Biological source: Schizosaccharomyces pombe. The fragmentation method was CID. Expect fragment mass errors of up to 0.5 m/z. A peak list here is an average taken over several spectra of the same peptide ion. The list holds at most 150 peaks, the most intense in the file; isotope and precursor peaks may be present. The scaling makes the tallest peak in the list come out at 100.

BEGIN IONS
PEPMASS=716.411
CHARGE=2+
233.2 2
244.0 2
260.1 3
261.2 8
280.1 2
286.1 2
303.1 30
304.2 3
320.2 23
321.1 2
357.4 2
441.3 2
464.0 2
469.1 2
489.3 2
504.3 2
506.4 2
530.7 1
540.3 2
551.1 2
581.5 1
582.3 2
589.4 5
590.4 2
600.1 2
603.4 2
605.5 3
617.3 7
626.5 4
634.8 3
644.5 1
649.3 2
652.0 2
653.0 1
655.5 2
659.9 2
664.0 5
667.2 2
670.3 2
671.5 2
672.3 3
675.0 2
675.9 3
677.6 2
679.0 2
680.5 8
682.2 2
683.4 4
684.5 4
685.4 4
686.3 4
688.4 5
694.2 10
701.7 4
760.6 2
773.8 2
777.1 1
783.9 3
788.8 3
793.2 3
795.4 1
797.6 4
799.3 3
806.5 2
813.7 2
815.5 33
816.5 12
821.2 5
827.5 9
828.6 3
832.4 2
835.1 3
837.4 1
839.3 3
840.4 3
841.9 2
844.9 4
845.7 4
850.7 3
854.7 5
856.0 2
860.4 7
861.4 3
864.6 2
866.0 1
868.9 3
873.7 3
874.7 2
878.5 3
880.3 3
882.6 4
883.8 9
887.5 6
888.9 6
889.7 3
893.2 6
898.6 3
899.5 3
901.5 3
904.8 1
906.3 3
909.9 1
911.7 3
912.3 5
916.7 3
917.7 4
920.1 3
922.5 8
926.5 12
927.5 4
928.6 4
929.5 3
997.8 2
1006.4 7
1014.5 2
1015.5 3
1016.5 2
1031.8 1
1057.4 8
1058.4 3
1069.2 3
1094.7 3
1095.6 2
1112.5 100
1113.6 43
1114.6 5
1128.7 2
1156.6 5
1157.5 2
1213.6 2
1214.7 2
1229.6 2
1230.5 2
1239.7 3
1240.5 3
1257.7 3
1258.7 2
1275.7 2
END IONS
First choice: YRPSIPIVMVTR
Probability correct: 99%
Also possible: none close
Formula: C65H110N18O16S
Protein's organism: Schizosaccharomyces pombe
Residues whose order the peaks leave open: Y1-R2, P6-I7, M9-V10
Ion assignments: 815.5: y7, 928.6: y8, 1015.5: y9, 1112.5: y10, 320.2: b2, 617.3: b5, 827.5: b7, 926.5: b8, 1156.6: b10, 1257.7: b11, 1094.7: y10-H2O, 303.1: b2-NH3, 1239.7: b11-H2O, 589.4: a5, 816.5: y7 isotope, 828.6: b7 isotope, 927.5: b8 isotope, 929.5: y8 isotope, 1016.5: y9 isotope, 1113.6: y10 isotope, 1157.5: b10 isotope, 1258.7: b11 isotope